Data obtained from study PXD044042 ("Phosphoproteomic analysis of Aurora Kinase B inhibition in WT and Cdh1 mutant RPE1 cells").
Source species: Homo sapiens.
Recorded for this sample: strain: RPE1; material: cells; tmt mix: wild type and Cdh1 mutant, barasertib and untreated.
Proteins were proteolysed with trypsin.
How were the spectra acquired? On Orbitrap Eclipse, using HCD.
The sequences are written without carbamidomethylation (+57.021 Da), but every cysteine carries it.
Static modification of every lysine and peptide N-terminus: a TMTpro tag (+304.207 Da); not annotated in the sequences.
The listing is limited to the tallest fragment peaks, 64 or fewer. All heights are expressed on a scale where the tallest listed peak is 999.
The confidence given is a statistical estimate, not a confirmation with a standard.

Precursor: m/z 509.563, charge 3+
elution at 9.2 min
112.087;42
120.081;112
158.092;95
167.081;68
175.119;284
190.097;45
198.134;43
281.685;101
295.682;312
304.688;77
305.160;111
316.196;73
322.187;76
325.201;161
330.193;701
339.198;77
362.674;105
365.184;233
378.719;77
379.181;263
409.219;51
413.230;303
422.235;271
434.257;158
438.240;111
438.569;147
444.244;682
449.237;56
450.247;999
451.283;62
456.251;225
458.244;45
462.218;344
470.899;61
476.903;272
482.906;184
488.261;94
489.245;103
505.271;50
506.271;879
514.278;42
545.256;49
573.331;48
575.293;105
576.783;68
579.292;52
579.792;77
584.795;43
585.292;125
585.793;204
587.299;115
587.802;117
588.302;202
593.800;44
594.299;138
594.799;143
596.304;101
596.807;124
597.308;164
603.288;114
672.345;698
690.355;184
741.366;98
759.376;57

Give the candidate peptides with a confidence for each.
- ERS(+79.97)PS(+79.97)PSFR (prob. 99%)

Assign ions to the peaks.
506.271 (y4), 330.193 (b3-H3PO4++), 672.345 (y6-H3PO4), 462.218 (b5-H3PO4++), 295.682 (b2++), 175.119 (y1), 476.903 (precursor-H3PO4+++), 379.181 (b3++), 434.257 (b1), 120.081 (imm(F)), 305.160 (y2-NH3), 575.293 (y5-H3PO4), 489.245 (y4-NH3), 158.092 (y1-NH3), 488.261 (y4-H2O), 378.719 (b4-H3PO4++), 322.187 (y2), 409.219 (y3), 573.331 (b2-NH3), 112.087 (imm(R-NH3))

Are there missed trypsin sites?
1 found, after R2.

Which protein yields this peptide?
Choline-phosphate cytidylyltransferase A (PCYT1A, P49585), residues 327 to 335.

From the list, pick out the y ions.
y1, y2, y3 and y4.